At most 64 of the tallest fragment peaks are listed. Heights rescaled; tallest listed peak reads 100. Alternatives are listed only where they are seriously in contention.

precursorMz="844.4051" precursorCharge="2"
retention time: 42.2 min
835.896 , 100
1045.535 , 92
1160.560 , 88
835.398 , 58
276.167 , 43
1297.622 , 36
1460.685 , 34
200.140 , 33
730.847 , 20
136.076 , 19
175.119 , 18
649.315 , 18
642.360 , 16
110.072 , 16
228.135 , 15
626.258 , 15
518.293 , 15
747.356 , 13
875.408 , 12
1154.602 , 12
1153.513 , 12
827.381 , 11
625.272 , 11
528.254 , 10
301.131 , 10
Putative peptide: QVYHDGLQNDIETR
P(correct): 99%
Also possible: n/a
Modified residues: none
Chemical formula: C71H110N22O26
Precursor error: -0.3 ppm
Bonds covered: 9 of 13
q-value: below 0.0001
Observed mass: 1686.796 Da
Order not shown by the fragments: Q1-V2, G6-L7, N9-D10, I11-E12
Identified fragments:
110.07  imm. H
136.08  imm. Y
175.12  y1
200.14  a2
228.14  b2
276.17  y2
301.13  internal YH
518.29  y4
528.25  b4
625.27  b5-H2O
626.26  b5-NH3
649.32  y11 2+
730.85  y12 2+
747.36  y6
835.40  precursor-H2O 2+
835.90  precursor-NH3 2+
875.41  y7
1045.54  y9
1153.51  b10-NH3
1160.56  y10
1297.62  y11
1460.69  y12

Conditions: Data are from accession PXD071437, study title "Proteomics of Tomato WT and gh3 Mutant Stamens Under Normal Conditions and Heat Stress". Species sampled: Solanum lycopersicum. Experimental condition: strain: Micro-Tom; material: stamens from 10 mm floral buds. Proteins were digested with trypsin. The spectra were recorded on Q Exactive.